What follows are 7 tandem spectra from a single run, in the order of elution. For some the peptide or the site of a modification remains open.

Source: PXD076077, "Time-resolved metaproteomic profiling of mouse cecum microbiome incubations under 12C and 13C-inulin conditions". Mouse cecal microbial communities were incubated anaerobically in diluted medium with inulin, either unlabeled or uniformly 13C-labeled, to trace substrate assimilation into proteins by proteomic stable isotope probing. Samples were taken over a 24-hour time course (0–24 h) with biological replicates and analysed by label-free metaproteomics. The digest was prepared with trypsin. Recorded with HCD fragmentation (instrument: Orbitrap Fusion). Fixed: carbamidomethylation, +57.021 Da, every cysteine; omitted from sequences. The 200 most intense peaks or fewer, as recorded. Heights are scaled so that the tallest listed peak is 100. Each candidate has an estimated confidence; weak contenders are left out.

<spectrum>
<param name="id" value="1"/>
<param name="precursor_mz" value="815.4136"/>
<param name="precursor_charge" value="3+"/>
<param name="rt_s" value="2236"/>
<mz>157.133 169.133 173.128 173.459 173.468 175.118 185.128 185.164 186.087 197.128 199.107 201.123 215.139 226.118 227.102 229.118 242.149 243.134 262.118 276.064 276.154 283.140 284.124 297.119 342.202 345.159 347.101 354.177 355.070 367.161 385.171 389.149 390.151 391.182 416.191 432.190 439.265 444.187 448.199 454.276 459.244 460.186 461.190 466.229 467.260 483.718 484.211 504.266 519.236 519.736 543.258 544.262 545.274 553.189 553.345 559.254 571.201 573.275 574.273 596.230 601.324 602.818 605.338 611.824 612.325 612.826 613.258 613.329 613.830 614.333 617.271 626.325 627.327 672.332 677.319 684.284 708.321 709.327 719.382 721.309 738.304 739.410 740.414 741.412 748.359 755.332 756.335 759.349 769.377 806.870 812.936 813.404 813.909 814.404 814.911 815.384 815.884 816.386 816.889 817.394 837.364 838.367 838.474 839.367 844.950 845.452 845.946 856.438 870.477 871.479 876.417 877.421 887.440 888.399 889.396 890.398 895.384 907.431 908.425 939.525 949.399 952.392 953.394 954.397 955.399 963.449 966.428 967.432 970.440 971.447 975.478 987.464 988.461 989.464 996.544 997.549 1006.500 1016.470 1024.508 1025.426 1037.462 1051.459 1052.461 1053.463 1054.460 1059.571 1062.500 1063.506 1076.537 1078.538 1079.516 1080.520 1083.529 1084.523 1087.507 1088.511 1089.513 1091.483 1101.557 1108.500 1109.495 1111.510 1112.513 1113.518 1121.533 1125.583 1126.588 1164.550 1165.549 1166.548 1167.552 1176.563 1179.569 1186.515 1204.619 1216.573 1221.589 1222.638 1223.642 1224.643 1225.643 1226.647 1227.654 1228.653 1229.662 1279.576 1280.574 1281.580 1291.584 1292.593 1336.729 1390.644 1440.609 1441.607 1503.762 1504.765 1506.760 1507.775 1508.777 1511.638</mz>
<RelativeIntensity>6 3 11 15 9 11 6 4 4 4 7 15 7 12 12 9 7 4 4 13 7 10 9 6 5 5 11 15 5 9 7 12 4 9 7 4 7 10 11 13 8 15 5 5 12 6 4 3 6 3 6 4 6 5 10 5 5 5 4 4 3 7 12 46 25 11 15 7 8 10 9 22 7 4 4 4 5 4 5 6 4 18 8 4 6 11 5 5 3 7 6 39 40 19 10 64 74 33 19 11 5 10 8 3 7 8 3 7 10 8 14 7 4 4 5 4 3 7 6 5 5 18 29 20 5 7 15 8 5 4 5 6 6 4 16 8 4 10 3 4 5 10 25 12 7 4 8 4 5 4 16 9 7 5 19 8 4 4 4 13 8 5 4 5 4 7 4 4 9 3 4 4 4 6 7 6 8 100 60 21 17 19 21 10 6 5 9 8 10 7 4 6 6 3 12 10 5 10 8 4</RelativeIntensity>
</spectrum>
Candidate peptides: {"AAPSNN[+0.9840]AQPQGAIPEGTVIGDGHIK picked at isotope +1": "low, 45%", "AAPSN[+0.9840]NAQPQGAIPEGTVIGDGHIK picked at isotope +1": "very low, 35%", "AAPSNNAQ[+0.9840]PQGAIPEGTVIGDGHIK picked at isotope +1": "very low, 10%"}
Precursor neutral mass: 2443.219 Da (M+1 peak)
Peak labels (top candidate): y12 at 1222.638; y12 isotope at 1223.642; y12(2+) at 611.824; y12(2+) isotope at 612.325; y6 at 626.325; y12 2nd isotope at 1224.643; y7 at 739.410; y12 3rd isotope at 1225.643; y10 at 996.544; internal QPQ at 354.177; internal PSNN[+0.9840]AQ at 613.258; y4 at 454.276; b12 at 1108.500; internal PQGAI at 467.260; b8 at 755.332; y12(2+) 2nd isotope at 612.826; internal PQG at 283.140; internal PEG at 284.124; y8 at 838.474; y10 isotope at 997.549; y7 isotope at 740.414; y17(2+) isotope at 845.452; b13 at 1221.589; b12 isotope at 1109.495; y17(2+) at 844.950; y12-H2O(2+) at 602.818; y6 isotope at 627.327; internal PEGT at 385.171; y12(2+) 3rd isotope at 613.329; internal GAI at 242.149; y11 at 1125.583; b11 at 1037.462; b8 isotope at 756.335; y9 at 939.525; b8-NH3 at 738.304; y7 2nd isotope at 741.412; b12-NH3 at 1091.483; y11 isotope at 1126.588; y17(2+) 2nd isotope at 845.946

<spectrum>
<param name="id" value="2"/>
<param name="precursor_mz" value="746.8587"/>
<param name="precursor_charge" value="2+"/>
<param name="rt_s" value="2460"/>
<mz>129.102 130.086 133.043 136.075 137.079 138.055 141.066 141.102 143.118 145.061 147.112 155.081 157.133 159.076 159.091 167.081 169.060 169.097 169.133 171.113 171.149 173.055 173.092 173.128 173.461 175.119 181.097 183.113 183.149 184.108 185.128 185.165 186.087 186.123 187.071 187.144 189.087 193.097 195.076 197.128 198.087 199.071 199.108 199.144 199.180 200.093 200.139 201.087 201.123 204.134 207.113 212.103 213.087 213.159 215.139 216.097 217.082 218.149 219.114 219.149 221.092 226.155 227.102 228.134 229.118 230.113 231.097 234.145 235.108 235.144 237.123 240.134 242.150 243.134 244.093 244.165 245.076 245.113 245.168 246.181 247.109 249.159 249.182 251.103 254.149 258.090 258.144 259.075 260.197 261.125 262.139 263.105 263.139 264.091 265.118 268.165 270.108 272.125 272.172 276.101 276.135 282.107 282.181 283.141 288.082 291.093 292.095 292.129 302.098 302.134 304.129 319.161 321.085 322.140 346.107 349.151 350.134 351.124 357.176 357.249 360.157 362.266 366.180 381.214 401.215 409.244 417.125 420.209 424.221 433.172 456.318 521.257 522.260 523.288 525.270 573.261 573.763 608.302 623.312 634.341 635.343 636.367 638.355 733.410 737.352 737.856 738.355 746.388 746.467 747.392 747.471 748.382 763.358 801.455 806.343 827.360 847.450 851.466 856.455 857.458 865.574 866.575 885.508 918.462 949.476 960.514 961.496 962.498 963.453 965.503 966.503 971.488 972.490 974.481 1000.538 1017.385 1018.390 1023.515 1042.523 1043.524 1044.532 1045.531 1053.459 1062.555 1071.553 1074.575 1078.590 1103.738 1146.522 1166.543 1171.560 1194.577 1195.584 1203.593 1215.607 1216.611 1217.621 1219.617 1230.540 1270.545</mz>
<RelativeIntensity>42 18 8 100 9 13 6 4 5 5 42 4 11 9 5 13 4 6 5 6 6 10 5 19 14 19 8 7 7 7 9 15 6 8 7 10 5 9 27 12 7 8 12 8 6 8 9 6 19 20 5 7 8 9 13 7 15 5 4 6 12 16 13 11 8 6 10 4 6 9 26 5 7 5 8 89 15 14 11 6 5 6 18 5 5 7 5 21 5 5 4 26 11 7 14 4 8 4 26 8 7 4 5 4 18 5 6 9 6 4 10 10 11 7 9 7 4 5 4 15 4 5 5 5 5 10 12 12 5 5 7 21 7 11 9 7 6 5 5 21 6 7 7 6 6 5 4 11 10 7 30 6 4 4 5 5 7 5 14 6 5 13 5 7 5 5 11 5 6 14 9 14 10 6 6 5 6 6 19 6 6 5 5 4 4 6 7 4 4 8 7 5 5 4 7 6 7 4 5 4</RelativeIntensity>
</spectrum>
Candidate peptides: {"DGDELNNVLTTDGK picked at isotope +2": "fairly high, 90%"}
Mods: none; Monoisotopic mass: 1489.6896 Da; Intensity explained: 15%; Precursor neutral mass: 1491.703 Da (M+2 peak)
Peak labels: y1-H2O at 129.102; y1 at 147.112; y6 at 634.341; y5 at 521.257; y2 at 204.134; b3 at 288.082; y1-NH3 at 130.086; y4 at 420.209; b4 at 417.125; y9 at 961.496; b2 at 173.055; y3 at 319.161; y2-H2O at 186.123; y5 isotope at 522.260; y8 at 847.450; y6 isotope at 635.343; y10 at 1074.575; y7 at 733.410; y9 isotope at 962.498; a2 at 145.061; b12-NH3 at 1270.545; y3-NH3 at 302.134

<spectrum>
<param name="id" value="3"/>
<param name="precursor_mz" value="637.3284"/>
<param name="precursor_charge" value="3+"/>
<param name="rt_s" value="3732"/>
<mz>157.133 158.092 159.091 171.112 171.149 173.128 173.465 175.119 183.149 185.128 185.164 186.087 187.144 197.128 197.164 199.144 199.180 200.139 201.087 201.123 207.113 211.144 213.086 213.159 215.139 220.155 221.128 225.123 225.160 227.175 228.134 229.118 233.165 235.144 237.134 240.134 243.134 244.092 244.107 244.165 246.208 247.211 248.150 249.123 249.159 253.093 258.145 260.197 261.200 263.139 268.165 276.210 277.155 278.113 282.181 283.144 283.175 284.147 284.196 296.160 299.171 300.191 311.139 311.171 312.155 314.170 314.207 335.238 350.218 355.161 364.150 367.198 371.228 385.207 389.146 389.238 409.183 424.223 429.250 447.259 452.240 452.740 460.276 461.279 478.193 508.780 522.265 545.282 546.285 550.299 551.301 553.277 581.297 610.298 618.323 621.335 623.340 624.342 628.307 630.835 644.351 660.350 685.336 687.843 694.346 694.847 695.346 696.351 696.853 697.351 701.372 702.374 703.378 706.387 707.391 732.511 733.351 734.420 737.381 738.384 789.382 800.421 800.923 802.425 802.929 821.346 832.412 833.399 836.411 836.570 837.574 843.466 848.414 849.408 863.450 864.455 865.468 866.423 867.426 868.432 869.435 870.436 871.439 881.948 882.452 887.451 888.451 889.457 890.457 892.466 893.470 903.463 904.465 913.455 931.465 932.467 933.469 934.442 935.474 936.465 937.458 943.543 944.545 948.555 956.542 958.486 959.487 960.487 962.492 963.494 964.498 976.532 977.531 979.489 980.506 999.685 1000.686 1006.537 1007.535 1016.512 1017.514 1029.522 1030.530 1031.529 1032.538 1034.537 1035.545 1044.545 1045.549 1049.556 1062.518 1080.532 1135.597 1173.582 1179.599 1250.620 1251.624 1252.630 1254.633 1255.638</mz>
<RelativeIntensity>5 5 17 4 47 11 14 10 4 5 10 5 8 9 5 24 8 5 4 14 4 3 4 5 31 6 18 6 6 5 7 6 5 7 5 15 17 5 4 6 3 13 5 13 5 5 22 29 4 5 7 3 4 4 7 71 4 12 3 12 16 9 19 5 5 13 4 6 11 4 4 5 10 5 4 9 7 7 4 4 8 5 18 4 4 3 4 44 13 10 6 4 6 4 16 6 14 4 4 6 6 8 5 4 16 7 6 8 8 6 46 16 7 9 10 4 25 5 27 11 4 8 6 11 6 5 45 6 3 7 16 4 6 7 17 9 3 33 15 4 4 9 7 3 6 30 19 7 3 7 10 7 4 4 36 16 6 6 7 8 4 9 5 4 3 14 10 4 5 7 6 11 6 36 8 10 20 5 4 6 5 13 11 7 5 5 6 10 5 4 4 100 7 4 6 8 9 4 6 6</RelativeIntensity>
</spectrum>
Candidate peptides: {"FYLVHN[+0.9840]GVIENYAELK": "high, 99%"}
Mods: deamidation on N6; Monoisotopic mass: 1908.9622 Da; Error: +0.6 ppm; Intensity explained: 27%; Precursor neutral mass: 1908.963 Da
Peak labels: a2 at 283.144; b8 at 931.465; y7 at 866.423; y2 at 260.197; y6 at 737.381; b2 at 311.139; y4 at 460.276; b8 isotope at 932.467; y12(2+) at 694.346; y7 isotope at 867.426; y5 at 623.340; internal AEL at 314.170; a2 isotope at 284.147; internal AEL-H2O at 296.160; y6 isotope at 738.384; internal LVH at 350.218; y3-H2O at 371.228; b9 at 1044.545; y3 at 389.238; y11 isotope at 1251.624; y11 at 1250.620; y14(2+) at 800.421; b5 at 660.350; internal VHN[+0.9840]G at 409.183; b3 at 424.223; y12(2+) isotope at 694.847; y10 at 1135.597; y15(2+) isotope at 882.452; b8 2nd isotope at 933.469; y7-H2O at 848.414; y12(2+) 2nd isotope at 695.346; y14(2+) isotope at 800.923; b9 isotope at 1045.549; y12-H2O(2+) at 685.336; internal N[+0.9840]GVI at 385.207; y5 isotope at 624.342; y4 isotope at 461.279; b8-H2O at 913.455; internal YAE at 364.150; internal ENYA at 478.193; y7 2nd isotope at 868.432; y2 isotope at 261.200; y11 2nd isotope at 1252.630; y7 3rd isotope at 869.435; b10 at 1173.582; y15(2+) at 881.948

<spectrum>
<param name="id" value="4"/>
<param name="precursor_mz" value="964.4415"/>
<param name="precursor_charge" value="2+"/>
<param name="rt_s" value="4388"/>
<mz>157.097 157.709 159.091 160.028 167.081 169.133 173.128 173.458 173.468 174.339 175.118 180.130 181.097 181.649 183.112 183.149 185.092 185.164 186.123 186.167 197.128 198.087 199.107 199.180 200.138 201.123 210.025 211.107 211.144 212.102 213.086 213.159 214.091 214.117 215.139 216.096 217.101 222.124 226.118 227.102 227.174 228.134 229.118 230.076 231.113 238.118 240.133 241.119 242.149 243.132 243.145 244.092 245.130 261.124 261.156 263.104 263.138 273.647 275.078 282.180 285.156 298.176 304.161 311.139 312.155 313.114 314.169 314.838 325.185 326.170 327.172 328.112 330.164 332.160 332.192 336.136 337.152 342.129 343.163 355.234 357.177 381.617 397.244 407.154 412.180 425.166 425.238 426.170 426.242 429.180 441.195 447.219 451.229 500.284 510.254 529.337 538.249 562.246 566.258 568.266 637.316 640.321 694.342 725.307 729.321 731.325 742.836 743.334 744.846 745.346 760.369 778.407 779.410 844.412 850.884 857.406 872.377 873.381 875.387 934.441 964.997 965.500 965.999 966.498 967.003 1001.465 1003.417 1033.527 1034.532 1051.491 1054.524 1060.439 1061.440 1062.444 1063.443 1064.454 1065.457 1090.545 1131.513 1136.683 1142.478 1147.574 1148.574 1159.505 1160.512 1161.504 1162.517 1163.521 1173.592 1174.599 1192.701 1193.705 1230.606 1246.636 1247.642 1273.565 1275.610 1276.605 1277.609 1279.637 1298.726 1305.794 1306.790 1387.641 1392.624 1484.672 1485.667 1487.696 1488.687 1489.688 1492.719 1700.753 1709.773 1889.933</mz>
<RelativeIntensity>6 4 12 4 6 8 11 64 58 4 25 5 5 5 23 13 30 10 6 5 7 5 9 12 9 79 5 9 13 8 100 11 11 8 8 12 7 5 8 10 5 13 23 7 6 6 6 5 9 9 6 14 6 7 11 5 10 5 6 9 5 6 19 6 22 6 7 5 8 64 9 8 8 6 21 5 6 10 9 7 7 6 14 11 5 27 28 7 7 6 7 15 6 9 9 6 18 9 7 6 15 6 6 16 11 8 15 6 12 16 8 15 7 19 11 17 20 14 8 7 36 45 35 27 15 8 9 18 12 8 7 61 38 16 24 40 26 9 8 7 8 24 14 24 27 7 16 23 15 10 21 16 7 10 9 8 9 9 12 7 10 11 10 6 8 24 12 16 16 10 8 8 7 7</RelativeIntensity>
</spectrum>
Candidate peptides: {"EVPDPDLVGMFYDDANK picked at isotope +3": "high, 99%"}
Mods: none; Monoisotopic mass: 1923.8560 Da; Intensity explained: 30%; Precursor neutral mass: 1926.868 Da (M+3 peak)
Peak labels: a2 at 201.123; b3 at 326.170; y9 at 1060.439; y9 isotope at 1061.440; internal PDLV at 425.238; internal PDPD at 425.166; y10 isotope at 1160.512; y10 at 1159.505; y9 3rd isotope at 1063.443; y13 at 1484.672; b2 at 229.118; internal VPD at 312.155; y3 at 332.192; y7 at 872.377; b5 at 538.249; y6 at 725.307; y9 2nd isotope at 1062.444; internal PDPDLV at 637.316; y4 at 447.219; y13(2+) at 742.836; y7 isotope at 873.381; y13 isotope at 1485.667; y2 at 261.156; y5 at 562.246; a5 at 510.254; b2-H2O at 211.107; b3 isotope at 327.172; y8 at 1003.417; internal DPD at 328.112; y10-NH3 at 1142.478; internal PDPD isotope at 426.170; internal PDLV isotope at 426.242; b4 at 441.195; y2-H2O at 243.145; a3 at 298.176; y13(2+) isotope at 743.334; internal GMF at 336.136

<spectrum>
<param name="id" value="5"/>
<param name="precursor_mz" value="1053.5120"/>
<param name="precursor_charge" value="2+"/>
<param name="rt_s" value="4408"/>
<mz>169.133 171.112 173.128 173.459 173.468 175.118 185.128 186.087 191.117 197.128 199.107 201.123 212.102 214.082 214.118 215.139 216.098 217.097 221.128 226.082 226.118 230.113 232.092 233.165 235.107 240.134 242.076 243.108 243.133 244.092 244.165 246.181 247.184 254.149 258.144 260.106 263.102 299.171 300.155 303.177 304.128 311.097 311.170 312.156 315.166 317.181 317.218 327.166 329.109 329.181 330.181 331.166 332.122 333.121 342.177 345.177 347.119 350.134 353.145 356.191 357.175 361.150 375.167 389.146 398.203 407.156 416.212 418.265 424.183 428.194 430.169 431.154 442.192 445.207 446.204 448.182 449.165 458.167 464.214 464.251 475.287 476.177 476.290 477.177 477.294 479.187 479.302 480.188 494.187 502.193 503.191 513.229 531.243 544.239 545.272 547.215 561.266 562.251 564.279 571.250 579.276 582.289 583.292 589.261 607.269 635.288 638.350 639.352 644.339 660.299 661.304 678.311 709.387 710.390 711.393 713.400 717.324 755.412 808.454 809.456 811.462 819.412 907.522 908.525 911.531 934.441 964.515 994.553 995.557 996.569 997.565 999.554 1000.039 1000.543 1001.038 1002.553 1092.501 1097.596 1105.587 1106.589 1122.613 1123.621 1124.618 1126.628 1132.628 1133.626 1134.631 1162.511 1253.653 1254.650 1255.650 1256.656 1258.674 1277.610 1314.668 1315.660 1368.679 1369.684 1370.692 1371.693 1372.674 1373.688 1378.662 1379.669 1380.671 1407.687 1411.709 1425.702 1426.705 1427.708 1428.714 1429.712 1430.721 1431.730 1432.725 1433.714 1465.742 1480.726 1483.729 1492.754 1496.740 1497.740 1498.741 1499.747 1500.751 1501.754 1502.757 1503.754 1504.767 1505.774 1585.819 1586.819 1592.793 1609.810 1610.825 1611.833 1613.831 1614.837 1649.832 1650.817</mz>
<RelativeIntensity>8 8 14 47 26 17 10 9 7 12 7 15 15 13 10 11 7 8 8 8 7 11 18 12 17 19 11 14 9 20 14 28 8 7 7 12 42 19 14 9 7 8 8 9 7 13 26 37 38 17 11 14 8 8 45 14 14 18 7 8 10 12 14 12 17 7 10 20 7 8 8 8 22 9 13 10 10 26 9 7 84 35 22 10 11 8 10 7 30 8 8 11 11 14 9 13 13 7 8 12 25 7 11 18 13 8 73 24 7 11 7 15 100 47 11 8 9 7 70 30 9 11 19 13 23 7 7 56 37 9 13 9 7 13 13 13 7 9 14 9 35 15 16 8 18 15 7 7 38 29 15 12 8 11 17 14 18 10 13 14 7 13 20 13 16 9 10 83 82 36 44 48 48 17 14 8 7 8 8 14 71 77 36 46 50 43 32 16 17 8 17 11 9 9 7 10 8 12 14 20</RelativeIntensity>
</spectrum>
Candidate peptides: {"FDSGSIAGDMQSVVAYGTAVK picked at isotope +3": "high, 99%"}
Mods: none; Monoisotopic mass: 2101.9990 Da; Intensity explained: 55%; Precursor neutral mass: 2105.009 Da (M+3 peak)
Peak labels: y7 at 709.387; y5 at 475.287; y14 at 1425.702; y14 isotope at 1426.705; y15 isotope at 1497.740; y6 at 638.350; y15 at 1496.740; y8 at 808.454; y10 at 994.553; y7 isotope at 710.390; y15 3rd isotope at 1499.747; y14 3rd isotope at 1428.714; b2 at 263.102; y12 at 1253.653; y10 isotope at 995.557; y15 2nd isotope at 1498.741; y14 2nd isotope at 1427.708; y11 at 1122.613; b5-H2O at 476.177; y8 isotope at 809.456; b5 at 494.187; y12 isotope at 1254.650; y2 at 246.181; y3 at 317.218; a6 at 579.276; y6 isotope at 639.352; y5 isotope at 476.290; internal AGD at 244.092; y4 at 418.265; y9 at 907.522; internal GSI-H2O at 240.134; internal SGS at 232.092; y13 at 1368.679; b3 at 350.134; b6-H2O at 589.261; internal GSIA at 329.181; a2 at 235.107; y11 2nd isotope at 1124.618; internal SI at 201.123; y11 isotope at 1123.621; b7 at 678.311; y12 2nd isotope at 1255.650; internal GTA-H2O at 212.102; internal DSGS at 347.119; y11-NH3 at 1105.587; internal SI-CO at 173.128; y13 3rd isotope at 1371.693; internal SGSI at 345.177; internal SGS-H2O at 214.082; internal MQSV at 446.204; y9 isotope at 908.525; y10 3rd isotope at 997.565; y13 2nd isotope at 1370.692; b6 at 607.269; y12 3rd isotope at 1256.656; internal MQ at 260.106; b4-H2O at 389.146; b7-H2O at 660.299; y7 2nd isotope at 711.393; internal GTA at 230.113; y5 2nd isotope at 477.294; internal IA at 185.128; internal IAGD at 357.175; y13 isotope at 1369.684; b5-H2O isotope at 477.177; y16 2nd isotope at 1611.833; y16 at 1609.810; y11-NH3 isotope at 1106.589; y10 2nd isotope at 996.569; y16-NH3 at 1592.793; b8-H2O at 717.324; y14-H2O at 1407.687; b3-H2O at 332.122; internal VA at 171.112; y2 isotope at 247.184; b7-H2O isotope at 661.304; internal QS at 216.098; y16 isotope at 1610.825; internal GSI at 258.144; b4 at 407.156; internal QSV at 315.166

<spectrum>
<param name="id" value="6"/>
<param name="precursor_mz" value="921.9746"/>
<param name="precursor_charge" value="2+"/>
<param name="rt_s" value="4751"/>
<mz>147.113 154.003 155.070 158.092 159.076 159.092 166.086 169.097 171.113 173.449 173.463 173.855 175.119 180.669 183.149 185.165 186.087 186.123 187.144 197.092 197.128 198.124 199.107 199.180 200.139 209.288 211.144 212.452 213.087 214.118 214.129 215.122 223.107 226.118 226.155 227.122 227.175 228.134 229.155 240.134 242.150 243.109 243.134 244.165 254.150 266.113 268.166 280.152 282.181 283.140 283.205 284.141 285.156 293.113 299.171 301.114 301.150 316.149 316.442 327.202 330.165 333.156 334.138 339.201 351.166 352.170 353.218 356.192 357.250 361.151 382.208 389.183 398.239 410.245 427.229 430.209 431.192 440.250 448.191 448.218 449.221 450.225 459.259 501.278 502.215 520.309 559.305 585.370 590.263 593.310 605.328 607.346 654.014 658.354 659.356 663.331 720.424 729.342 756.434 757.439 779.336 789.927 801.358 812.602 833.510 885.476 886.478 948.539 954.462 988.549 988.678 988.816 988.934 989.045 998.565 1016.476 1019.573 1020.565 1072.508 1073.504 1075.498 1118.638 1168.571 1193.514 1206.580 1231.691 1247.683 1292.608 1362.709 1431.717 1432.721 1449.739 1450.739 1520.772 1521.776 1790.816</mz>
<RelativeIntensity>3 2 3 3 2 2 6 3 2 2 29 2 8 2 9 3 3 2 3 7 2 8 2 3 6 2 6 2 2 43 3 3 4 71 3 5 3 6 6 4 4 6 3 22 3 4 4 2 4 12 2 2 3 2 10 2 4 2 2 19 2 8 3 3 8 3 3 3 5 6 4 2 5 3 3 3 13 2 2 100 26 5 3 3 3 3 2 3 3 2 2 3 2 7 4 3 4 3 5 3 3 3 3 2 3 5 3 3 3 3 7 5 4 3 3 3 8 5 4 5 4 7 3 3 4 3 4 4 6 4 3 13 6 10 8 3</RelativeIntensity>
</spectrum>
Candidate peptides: {"GANLAEMTNLGLPIPQGF": "high, 99%"}
Mods: none; Monoisotopic mass: 1841.9346 Da; Error: +0.0 ppm; Intensity explained: 31%; Precursor neutral mass: 1841.935 Da
Peak labels: y4 at 448.218; y4 isotope at 449.221; y4-NH3 at 431.192; internal PQG at 283.140; internal ANL at 299.171; y3-H2O at 333.156; y3 at 351.166; y6 at 658.354; b3 at 243.109; y1 at 166.086; y4 2nd isotope at 450.225; internal NLGL at 398.239; b11 isotope at 1073.504; y6 isotope at 659.356; internal GLP at 268.166; y2 at 223.107; b11 at 1072.508; b12-NH3 at 1168.571; y4-H2O at 430.209; b4 at 356.192; y3-NH3 at 334.138; internal IPQ at 339.201; y3 isotope at 352.170; internal NLG at 285.156; b5 at 427.229; internal PQG isotope at 284.141

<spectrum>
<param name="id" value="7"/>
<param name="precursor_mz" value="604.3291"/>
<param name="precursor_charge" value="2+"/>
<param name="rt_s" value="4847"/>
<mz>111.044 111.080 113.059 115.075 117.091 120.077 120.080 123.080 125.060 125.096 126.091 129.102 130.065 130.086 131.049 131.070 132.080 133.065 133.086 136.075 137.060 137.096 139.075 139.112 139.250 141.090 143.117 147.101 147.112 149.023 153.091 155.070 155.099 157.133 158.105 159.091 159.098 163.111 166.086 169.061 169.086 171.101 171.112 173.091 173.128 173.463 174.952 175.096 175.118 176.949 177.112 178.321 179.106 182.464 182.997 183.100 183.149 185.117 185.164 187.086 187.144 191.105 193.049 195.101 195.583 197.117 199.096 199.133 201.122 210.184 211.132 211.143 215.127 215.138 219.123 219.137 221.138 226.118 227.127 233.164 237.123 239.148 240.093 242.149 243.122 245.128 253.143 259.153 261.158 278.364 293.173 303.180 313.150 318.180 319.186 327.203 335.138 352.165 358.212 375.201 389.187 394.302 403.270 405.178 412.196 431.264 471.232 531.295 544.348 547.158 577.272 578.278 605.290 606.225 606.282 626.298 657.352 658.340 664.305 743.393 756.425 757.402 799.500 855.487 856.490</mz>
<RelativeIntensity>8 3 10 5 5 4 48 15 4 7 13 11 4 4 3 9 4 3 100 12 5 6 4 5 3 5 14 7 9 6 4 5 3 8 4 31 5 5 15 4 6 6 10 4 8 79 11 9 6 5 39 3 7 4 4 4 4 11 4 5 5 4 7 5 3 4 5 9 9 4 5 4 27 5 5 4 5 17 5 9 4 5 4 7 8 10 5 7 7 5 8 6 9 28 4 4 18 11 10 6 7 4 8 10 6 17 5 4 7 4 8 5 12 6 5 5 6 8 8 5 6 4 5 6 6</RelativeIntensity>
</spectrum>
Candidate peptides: {"AVFIISPQWF": "fairly high, 85%"}
Mods: none; Monoisotopic mass: 1206.6437 Da; Error: -0.1 ppm; Intensity explained: 20%; Precursor neutral mass: 1206.644 Da
Peak labels: imm F at 120.080; imm W at 159.091; b3 at 318.180; b4 at 431.264; y1 at 166.086; a2 at 143.117; y2 at 352.165; b2 at 171.112; a4 at 403.270; y4 at 577.272; y5 at 664.305; b5 at 544.348; b8 at 856.490; y4 isotope at 578.278; b3 isotope at 319.186